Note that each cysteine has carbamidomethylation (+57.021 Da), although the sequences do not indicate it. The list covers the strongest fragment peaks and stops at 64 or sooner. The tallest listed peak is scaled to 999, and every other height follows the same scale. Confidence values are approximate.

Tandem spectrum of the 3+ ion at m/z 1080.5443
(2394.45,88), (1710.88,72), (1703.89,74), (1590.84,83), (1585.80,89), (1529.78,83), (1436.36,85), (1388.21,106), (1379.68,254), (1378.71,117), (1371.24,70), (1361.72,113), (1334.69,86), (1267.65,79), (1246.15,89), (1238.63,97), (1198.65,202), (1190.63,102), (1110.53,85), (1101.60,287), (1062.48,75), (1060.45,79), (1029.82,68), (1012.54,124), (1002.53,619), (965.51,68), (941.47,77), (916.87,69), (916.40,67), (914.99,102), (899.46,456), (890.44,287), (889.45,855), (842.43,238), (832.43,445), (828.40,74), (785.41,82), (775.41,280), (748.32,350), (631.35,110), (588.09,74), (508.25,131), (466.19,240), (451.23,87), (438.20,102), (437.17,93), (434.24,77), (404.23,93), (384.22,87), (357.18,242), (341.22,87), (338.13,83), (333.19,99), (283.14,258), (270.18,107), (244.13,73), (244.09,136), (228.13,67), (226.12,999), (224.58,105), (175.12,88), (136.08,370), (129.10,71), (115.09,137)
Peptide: QEPQPQGPPPAAGAVASYDYLVIGGGSGGLASAR at M+1 0.85
Formula: C142H220N40O47 | Calculated monoisotopic mass: 3237.6055 Da | Matched intensity: 46% | Protein: Glutathione reductase, mitochondrial (GSR, P00390) | Position in protein: 48-81 | Species: Homo sapiens | Order not fixed by the main ion series: Q1-Q4, P5-L21, G26-S27, G28-L30, S32-A33
Explained peaks: 136.08 immonium Y | 175.12 y1 | 228.13 GAV internal | 270.18 VIG internal | 283.14 PQG internal | 333.19 y3 | 338.13 b3-17 | 404.23 y4 | 434.24 PPPAA internal | 437.17 ASYD internal | 451.23 PQPQ internal | 466.19 b4-17 | 508.25 PQPQG internal | 631.35 y7 | 748.32 b7-17 | 775.41 y9 | 832.43 y10 | 889.45 y11 | 1002.53 y12 | 1101.60 y13 | 1110.53 b11-17 | 1378.71 y30^2

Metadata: The sample was obtained from Homo sapiens. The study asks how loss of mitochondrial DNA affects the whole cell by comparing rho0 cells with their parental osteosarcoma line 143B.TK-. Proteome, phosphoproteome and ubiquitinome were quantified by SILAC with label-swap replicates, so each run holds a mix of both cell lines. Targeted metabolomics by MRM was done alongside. Sample details: material: cells; strain: 143B.TK- and its rho0 derivative (mixed); method: SILAC labelling, Q Exactive; silac mix: rho0 cells versus parental 143B.TK- cells. The peptides come from proteins digested with trypsin. The method of fragmentation was HCD.